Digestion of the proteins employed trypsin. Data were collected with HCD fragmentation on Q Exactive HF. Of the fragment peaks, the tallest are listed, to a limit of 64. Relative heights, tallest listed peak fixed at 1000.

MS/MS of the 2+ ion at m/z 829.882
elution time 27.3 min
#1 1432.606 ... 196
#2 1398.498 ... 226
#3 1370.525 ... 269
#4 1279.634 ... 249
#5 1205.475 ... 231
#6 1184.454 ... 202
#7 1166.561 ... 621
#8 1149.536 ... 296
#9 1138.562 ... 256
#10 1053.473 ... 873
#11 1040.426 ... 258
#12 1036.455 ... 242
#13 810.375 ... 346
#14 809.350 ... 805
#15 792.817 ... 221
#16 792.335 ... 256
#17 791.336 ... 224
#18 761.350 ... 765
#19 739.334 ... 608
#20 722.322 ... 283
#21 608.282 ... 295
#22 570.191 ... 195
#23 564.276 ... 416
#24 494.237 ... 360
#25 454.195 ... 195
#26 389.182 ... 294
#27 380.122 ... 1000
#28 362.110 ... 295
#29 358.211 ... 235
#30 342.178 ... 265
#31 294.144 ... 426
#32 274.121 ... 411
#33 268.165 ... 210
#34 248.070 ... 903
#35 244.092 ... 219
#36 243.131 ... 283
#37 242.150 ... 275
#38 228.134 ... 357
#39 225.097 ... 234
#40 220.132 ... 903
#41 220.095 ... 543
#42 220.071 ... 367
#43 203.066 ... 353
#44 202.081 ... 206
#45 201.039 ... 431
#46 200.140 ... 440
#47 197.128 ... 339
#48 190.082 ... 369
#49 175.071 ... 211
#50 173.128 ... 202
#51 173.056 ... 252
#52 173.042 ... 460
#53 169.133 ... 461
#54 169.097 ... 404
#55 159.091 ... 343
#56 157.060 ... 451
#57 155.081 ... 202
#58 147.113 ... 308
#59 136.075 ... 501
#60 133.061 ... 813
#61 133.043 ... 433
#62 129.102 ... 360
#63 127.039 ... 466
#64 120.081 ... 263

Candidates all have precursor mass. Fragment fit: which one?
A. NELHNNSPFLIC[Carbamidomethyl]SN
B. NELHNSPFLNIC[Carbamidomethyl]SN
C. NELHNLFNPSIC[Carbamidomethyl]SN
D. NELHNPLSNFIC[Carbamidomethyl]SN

The peptide is NELHNNSPFLIC[Carbamidomethyl]SN (A).

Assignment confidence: very high
Fragment annotation: 380.122 = y3, 1053.473 = b9, 133.061 = y1, 809.350 = b7, 1166.561 = b10, 220.095 = y2, 133.043 = imm(C(cam)), 494.237 = b4, 203.066 = y2-NH3, 1149.536 = b10-NH3, 362.110 = y3-H2O, 608.282 = b5, 722.322 = b6, 120.081 = imm(F), 792.335 = b7-NH3, 1138.562 = a10, 1279.634 = b11, 1036.455 = b9-NH3, 358.211 = internal PFL, 791.336 = b7-H2O, 244.092 = b2, 202.081 = y2-H2O